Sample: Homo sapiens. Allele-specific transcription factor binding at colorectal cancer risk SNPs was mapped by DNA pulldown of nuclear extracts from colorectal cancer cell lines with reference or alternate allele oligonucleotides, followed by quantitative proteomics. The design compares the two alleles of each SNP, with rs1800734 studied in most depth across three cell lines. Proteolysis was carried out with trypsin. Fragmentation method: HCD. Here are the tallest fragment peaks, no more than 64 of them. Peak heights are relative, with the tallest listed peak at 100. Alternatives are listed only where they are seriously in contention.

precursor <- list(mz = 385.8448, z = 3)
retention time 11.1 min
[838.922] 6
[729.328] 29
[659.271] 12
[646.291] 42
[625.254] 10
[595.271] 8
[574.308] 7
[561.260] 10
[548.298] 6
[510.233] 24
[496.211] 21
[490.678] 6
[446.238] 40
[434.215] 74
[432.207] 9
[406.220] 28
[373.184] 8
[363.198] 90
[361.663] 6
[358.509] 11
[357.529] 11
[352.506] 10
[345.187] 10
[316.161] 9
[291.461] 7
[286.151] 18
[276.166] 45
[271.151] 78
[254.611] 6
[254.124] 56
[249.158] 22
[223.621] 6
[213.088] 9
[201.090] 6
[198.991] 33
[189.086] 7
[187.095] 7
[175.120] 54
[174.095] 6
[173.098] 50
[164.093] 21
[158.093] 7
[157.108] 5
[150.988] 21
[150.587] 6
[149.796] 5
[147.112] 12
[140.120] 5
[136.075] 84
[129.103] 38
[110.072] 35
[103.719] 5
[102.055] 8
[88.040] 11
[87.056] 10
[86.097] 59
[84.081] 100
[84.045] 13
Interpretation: NRYPDM(+15.99)STR
Reliability: 0.99
Alternative assignments: none close
Chemical formula: C46H74N16O17S; Cleavages seen: 7 of 8; Residues whose order the peaks leave open: N1-R2
Fragment matches: 363.198 y3, 136.075 imm(Y), 271.151 b2, 434.215 b3, 254.124 b2-NH3, 175.120 y1, 173.098 y3-H2O++, 276.166 y2, 646.291 b5, 446.238 y4-CH4SO, 729.328 b6-CH4SO, 406.220 a3, 510.233 y4, 88.040 imm(D), 345.187 y3-H2O, 625.254 y5, 87.056 a1, 561.260 y5-CH4SO, 213.088 internal-PD, 158.093 y1-NH3, 189.086 internal-ST, 361.663 y6++, 157.108 y1-H2O